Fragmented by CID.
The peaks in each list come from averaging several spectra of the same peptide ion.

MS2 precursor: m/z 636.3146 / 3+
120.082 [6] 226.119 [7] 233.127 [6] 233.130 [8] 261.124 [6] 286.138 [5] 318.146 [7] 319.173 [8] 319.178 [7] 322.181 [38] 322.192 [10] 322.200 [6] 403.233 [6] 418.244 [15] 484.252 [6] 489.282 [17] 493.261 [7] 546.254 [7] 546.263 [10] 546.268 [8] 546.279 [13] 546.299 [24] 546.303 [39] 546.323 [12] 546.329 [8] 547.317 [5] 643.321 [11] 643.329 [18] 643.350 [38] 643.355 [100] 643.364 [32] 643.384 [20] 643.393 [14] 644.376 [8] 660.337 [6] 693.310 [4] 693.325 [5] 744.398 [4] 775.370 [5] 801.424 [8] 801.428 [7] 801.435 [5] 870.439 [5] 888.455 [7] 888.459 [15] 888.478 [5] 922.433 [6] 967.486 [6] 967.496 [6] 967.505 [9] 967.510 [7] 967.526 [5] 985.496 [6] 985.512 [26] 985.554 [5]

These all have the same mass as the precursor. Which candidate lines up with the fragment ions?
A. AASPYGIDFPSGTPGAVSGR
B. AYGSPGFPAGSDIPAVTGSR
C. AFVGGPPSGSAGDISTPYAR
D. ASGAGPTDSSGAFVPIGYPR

Option A. The matched b and y ions number 14 for A, 1 for B, 2 for C and 1 for D.

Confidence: 99%
Annotation: immonium F 120.08, int. PGA 226.12, int. GID 286.14, int. PYG 318.15, y(3) 319.17, y(7)++ 322.18, y(4) 418.24, y(11)-H2O++ 484.25, y(5) 489.28, y(11)++ 493.26, int. PYGID 546.25, y(6) 546.30, y(7) 643.35, b(7) 660.34, int. PYGIDF 693.33, y(8) 744.40, b(8) 775.37, y(9) 801.42, y(10)-H2O 870.44, y(10) 888.46, b(9) 922.43, y(11)-H2O 967.50, y(11) 985.51